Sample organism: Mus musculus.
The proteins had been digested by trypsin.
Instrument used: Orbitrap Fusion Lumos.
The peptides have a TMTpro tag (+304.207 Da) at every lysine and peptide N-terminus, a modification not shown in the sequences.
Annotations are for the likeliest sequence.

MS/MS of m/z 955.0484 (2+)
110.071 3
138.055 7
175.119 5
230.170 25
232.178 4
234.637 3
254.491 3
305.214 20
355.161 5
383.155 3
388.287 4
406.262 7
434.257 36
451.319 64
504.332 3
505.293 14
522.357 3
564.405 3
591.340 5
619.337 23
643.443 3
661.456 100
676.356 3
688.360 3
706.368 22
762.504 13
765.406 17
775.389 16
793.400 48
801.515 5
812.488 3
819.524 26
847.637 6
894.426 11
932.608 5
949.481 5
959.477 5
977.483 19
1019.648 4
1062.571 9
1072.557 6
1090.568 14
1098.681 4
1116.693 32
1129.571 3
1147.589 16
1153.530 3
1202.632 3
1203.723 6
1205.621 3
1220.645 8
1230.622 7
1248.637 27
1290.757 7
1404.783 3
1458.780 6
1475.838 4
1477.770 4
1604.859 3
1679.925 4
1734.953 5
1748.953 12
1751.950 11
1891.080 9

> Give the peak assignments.
ion	m/z
y1	451.319
y2	564.405
y3	661.456
y4	762.504
y5	819.524
y6	932.608
y7	1019.648
y8	1116.693
y9	1203.723
y10	1290.757
y12	1475.838
b1	434.257
b2	505.293
b3	619.337
b4	706.368
b5	793.400
b7	977.483
b8	1090.568
b9	1147.589
b10	1248.637
b12	1458.780
y3-H2O	643.443
y5-H2O	801.515
y8-H2O	1098.681
b4-H2O	688.360
b5-H2O	775.389
b7-H2O	959.477
b8-H2O	1072.557
b9-H2O	1129.571
b10-H2O	1230.622
a1	406.262
a3	591.340
a5	765.406
a8	1062.571
a10	1220.645
intact tag	305.214

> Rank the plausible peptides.
1. EANSSPSLGTPLK, 0.99

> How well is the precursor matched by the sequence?
We calculate m/z 955.0479, so the error is +0.5 ppm.

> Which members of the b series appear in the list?
b1, b2, b3, b4, b5, b7, b8, b9, b10 and b12.

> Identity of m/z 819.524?
Assignment for m/z 819.524: y5, i.e. the last 5 residues (GTPLK), charge 1+.